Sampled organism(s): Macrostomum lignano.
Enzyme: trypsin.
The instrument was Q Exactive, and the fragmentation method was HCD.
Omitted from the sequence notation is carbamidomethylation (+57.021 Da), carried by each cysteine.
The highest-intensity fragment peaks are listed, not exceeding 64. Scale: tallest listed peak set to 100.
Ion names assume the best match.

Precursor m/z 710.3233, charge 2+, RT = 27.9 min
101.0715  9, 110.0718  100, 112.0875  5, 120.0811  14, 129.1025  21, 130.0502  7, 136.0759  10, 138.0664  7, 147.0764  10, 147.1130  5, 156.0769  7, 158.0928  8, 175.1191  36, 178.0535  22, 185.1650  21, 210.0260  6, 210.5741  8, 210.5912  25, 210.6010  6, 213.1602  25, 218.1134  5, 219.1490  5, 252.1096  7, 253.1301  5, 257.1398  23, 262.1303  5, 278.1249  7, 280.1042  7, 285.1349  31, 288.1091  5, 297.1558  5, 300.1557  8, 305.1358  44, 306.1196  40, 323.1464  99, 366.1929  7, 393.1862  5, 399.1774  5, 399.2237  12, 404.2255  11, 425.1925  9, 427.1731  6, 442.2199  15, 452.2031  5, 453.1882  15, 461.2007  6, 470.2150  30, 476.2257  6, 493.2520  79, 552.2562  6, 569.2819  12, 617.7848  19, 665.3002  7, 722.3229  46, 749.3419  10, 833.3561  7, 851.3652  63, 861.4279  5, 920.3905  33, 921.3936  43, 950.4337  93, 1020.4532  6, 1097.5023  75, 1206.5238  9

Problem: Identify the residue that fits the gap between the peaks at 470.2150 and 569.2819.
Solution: A gap of 99.0669 fits valine (V), residue mass 99.0684.

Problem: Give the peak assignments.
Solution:
175.1191 y1 +R
493.2520 y4 +FGN
665.3002 y6 +GD
722.3229 y7 +G
851.3652 y8 +E
950.4337 y9 +V
1097.5023 y10 +F
617.7848 y11 2+ +H
323.1464 b3 +ANH
470.2150 b4 +F
569.2819 b5 +V
476.2257 y4-NH3
833.3561 y8-H2O
305.1358 b3-H2O
306.1196 b3-NH3
452.2031 b4-H2O
453.1882 b4-NH3
552.2562 b5-NH3
158.0928 a2
442.2199 a4
252.1096 NH internal
257.1398 HF-CO internal
285.1349 HF internal
399.1774 NHF internal
110.0718 imm H
112.0875 imm R-NH3
120.0811 imm F

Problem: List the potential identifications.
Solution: ANHFVEGGDFGNR
Posterior probability: 99%
Other candidates: none

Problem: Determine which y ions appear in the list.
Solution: y1, y4, y6, y7, y8, y9, y10 and y11.

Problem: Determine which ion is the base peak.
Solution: The signal at m/z 110.0718 corresponds to imm H, namely the immonium ion of histidine.